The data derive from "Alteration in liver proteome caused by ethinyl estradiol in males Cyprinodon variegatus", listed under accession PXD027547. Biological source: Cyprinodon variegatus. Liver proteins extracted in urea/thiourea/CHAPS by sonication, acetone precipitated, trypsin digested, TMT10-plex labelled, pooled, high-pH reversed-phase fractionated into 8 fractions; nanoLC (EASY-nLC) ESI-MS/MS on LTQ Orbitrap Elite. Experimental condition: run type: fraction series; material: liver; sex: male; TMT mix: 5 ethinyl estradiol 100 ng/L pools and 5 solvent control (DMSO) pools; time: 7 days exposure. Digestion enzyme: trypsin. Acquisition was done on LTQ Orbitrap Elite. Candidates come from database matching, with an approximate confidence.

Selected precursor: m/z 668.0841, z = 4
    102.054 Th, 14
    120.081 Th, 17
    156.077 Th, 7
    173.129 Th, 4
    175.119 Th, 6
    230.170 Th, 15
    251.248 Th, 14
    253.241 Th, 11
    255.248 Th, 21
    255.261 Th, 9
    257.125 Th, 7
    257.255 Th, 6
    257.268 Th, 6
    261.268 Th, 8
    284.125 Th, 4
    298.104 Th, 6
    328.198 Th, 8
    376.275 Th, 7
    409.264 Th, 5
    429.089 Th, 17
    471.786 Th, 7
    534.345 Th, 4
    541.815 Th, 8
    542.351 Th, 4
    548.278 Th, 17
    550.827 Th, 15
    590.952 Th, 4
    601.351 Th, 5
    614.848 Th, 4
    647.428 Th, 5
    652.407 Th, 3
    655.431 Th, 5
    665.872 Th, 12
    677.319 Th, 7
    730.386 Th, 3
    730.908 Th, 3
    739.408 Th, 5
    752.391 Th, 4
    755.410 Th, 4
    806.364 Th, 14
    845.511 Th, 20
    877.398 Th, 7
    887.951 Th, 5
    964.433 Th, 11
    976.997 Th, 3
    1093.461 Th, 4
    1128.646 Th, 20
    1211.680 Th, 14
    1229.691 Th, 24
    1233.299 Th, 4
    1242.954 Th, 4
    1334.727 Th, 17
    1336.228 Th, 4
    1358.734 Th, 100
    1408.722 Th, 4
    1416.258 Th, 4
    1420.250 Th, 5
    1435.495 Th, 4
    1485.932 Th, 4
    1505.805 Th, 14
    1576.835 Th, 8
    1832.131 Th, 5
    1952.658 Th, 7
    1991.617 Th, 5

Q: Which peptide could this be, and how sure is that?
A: [+229.1629]-EK[+229.1629]EPWTEFAESAEEGNTTR [almost certain, 99%]

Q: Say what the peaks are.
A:
y1 175.119
y5 548.278
y6 677.319
y7 806.364
y8 877.398
y9 964.433
b3 845.511
b4 2+ 471.786
b5 1128.646
b6 1229.691
b7 1358.734
b8 1505.805
b9 1576.835
b6-H2O 1211.680
b11-H2O 2+ 887.951
imm. E 102.054
imm. F 120.081
tag ion 230.170